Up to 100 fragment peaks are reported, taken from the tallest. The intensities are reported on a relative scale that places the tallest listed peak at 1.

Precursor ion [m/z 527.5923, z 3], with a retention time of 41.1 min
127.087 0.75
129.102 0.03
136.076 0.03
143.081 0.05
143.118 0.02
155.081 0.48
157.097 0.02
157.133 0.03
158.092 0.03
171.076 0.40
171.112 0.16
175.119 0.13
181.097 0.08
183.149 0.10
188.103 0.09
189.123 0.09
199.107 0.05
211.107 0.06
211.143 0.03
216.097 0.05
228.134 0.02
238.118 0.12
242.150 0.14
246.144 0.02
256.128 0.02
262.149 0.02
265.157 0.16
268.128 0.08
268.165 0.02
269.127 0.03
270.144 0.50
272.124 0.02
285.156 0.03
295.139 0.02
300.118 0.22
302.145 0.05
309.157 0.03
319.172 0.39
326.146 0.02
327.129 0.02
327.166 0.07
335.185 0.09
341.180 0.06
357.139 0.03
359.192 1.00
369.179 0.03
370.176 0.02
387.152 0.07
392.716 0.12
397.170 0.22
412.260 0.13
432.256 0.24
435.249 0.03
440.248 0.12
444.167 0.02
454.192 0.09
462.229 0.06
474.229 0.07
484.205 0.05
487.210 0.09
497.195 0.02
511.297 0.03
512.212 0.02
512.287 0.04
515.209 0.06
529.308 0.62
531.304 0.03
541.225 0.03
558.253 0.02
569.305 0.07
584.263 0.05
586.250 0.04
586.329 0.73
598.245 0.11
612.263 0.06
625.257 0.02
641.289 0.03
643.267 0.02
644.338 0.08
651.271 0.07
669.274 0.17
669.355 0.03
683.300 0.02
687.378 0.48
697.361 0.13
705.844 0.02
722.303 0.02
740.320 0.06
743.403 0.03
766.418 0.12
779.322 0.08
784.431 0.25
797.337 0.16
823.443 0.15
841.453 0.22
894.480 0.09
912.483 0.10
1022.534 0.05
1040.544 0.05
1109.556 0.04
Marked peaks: 175.119 y1 +R, 262.149 y2 +S, 319.172 y3 +G, 432.256 y4 +I, 529.308 y5 +P, 265.157 y5++, 586.329 y6 +G, 687.378 y7 +T, 784.431 y8 +P, 392.716 y8++, 841.453 y9 +G, 912.483 y10 +A, 1040.544 y12 +GA, 155.081 b2 +GP, 268.128 b3 +P[Oxidation], 454.192 b5 +GE, 541.225 b6 +S, 598.245 b7 +G, 669.274 b8 +A, 740.320 b9 +A, 797.337 b10 +G, 158.092 y1-NH3, 302.145 y3-NH3, 511.297 y5-H2O, 512.287 y5-NH3, 569.305 y6-NH3, 285.156 y6-NH3++, 335.185 y7-H2O++, 766.418 y8-H2O, 823.443 y9-H2O, 894.480 y10-H2O, 1022.534 y12-H2O, 1109.556 y13-H2O, 651.271 b8-H2O, 722.303 b9-H2O, 779.322 b10-H2O, 127.087 a2, 641.289 a8, 143.081 internal AA, 143.118 internal IG-CO, 171.076 internal P[Oxidation]G, 171.112 internal IG, 181.097 internal PT-H2O, 183.149 internal PI-CO, 199.107 internal PT, 211.107 internal PP[Oxidation], 211.143 internal PI, 216.097 internal SGA, 238.118 internal GPT-H2O, 256.128 internal GPT, 268.165 internal GPI, 300.118 internal P[Oxidation]GE, 327.166 internal AGPT, 387.152 internal P[Oxidation]GES, 397.170 internal PP[Oxidation]GE, 484.205 internal PP[Oxidation]GES, 515.209 internal P[Oxidation]GESGA
Plausible peptides:
1) GPP[Oxidation]GESGAAGPTGPIGSR	65%
2) GP[Oxidation]PGESGAAGPTGPIGSR	10%
Observed mass: 1579.755 Da

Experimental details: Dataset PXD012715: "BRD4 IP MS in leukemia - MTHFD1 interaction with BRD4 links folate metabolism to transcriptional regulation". The specimen is from Homo sapiens. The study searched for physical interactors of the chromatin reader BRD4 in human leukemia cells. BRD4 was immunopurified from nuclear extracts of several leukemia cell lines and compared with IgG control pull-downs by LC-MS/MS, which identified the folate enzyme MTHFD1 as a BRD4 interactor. Proteins were proteolysed with trypsin. MS2 spectra: HCD, acquired on Q Exactive.